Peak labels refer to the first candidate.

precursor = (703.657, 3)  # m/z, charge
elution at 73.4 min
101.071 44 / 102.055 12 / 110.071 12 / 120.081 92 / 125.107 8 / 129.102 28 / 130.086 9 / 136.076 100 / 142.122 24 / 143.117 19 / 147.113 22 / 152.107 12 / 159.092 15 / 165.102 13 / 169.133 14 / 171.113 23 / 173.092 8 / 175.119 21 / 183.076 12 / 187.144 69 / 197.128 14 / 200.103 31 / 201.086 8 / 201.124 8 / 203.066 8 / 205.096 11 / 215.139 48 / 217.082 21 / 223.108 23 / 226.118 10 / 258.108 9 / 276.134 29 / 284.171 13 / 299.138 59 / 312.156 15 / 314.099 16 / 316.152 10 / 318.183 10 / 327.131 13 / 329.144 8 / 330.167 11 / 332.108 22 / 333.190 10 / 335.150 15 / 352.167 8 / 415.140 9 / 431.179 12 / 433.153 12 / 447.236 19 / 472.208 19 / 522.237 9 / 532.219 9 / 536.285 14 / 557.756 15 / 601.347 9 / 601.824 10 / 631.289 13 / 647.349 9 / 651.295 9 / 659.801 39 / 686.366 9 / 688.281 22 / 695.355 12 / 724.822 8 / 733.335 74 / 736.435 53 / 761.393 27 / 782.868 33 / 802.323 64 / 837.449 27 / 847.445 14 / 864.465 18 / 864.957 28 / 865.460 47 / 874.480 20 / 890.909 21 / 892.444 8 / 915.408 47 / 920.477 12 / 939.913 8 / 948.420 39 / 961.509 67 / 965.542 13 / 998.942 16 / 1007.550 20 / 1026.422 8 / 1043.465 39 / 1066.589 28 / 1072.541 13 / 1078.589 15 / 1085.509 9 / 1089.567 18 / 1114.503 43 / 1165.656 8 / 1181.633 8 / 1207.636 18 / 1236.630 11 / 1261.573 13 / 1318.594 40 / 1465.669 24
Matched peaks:
  101.071 imm. Q
  102.055 imm. E
  110.071 imm. H
  120.081 imm. F
  129.102 y1-H2O
  130.086 y1-NH3
  147.113 y1
  159.092 imm. W
  284.171 y2
  688.281 b6
  915.408 b8
  1026.422 b9-NH3
  1043.465 b9
Proposed peptides:
1) DGIDWTLNQFEEEFTHK (0.90)
Calculated monoisotopic mass: 2107.9487 Da | Intensity explained: 17% | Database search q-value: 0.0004 | From protein: Site-specific tyrosine recombinase XerD (PDLFYP31_00074, A0A6N2YLG3) | Location: 86-102 | Neutral mass: 2107.949 Da

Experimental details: Pellets and lyophilized supernatants were lysed in SDS/TEAB, reduced with DTT, alkylated with IAA and trypsin-digested on S-Trap columns. 1D nanoLC-MS/MS ran on a 75 cm C18 column with a 140 min gradient on an Orbitrap Exploris 480, top-15 DDA. Protein cleavage by trypsin. For these measurements the instrument was Orbitrap Exploris 480 and fragmentation was done by HCD.